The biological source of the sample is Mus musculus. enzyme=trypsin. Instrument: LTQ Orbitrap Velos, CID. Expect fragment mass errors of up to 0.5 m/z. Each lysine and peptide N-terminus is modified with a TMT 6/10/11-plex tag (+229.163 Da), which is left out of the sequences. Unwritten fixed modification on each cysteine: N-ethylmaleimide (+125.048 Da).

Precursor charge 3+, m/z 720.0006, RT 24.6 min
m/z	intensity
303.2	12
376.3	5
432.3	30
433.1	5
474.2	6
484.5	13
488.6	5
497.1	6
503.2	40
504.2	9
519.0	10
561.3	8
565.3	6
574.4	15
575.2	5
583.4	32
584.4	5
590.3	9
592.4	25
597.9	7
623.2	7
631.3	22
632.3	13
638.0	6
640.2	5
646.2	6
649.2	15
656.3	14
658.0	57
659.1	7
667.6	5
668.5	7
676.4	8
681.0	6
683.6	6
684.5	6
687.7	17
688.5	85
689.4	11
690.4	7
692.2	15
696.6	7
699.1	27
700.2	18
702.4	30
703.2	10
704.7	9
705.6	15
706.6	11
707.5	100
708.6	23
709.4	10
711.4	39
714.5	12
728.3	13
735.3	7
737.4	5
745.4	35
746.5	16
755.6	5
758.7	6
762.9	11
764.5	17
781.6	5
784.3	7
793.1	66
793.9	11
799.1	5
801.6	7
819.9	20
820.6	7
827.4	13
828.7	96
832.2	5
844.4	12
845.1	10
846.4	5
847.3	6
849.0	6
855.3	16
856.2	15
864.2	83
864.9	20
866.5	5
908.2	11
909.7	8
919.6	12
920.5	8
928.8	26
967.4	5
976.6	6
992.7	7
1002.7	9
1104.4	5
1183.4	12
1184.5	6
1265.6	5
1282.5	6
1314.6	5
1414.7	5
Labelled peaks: 303.2 -> y2 +QR, 503.2 -> y4 +AE, 574.4 -> y5 +A, 631.3 -> y6 +G, 745.4 -> y7 +N, 844.4 -> y8 +V, 1104.4 -> y10 +EM, 711.4 -> y13++ +ETS, 590.3 -> b4, 737.4 -> b5 +M[+15.9949], 866.5 -> b6 +E, 967.4 -> b7 +T, 1183.4 -> b9 +SE, 592.4 -> b9++, 1314.6 -> b10 +M, 658.0 -> b10++, 707.5 -> b11++ +V, 764.5 -> b12++ +N, 793.1 -> b13++ +G, 828.7 -> b14++ +A, 928.8 -> b16++ +AE, 992.7 -> b17++ +Q, 728.3 -> y7-NH3, 583.4 -> b9-H2O++, 919.6 -> b16-H2O++, 432.3 -> y3 or b2, 864.2 -> b15++ or y16++, 504.2 -> y4 13C, 575.2 -> y5 13C, 746.5 -> y7 13C, 1184.5 -> b9 13C
Candidate: MAGTM[+15.9949]ETSEMVNGAAEQR
Confidence: moderate
Next best: M[+15.9949]AGTMETSEMVNGAAEQR, very weak
These differ only in where the modification sits.
Protein match: Spectrin beta chain, non-erythrocytic 1 (Sptbn1, Q62261)